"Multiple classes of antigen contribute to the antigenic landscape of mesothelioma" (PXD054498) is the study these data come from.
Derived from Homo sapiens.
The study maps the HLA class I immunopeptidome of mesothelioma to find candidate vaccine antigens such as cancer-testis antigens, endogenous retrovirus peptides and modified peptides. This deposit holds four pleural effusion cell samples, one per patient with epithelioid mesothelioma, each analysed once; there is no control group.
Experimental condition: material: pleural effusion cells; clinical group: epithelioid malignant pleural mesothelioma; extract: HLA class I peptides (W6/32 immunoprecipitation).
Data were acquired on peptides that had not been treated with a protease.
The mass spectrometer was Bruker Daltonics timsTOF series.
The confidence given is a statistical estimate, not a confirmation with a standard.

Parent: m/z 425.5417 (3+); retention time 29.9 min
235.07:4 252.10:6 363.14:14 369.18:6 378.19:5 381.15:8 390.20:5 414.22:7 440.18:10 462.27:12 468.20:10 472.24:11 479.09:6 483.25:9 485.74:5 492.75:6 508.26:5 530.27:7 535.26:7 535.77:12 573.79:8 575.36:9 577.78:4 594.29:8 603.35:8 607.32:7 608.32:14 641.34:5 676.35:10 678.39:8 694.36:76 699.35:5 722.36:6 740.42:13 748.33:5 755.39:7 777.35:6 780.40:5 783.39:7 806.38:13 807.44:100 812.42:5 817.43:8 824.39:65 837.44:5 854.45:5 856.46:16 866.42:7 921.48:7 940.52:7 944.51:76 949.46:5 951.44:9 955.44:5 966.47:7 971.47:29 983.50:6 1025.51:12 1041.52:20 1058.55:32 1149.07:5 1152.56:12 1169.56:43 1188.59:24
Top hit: SENHLSRFVW - 99%
Calculated mass: 1273.6204 Da; Bonds covered: 9 of 9
Peak labels: 607.32 y4, 694.36 y5, 807.44 y6, 944.51 y7, 1058.55 y8, 594.29 y9++, 468.20 b4, 824.39 b7, 971.47 b8, 535.77 b9++, 676.35 y5-H2O, 1041.52 y8-NH3, 1169.56 y9-H2O, 806.38 b7-H2O, 440.18 a4, 252.10 NH internal, 363.14 ENH-H2O internal, 381.15 ENH internal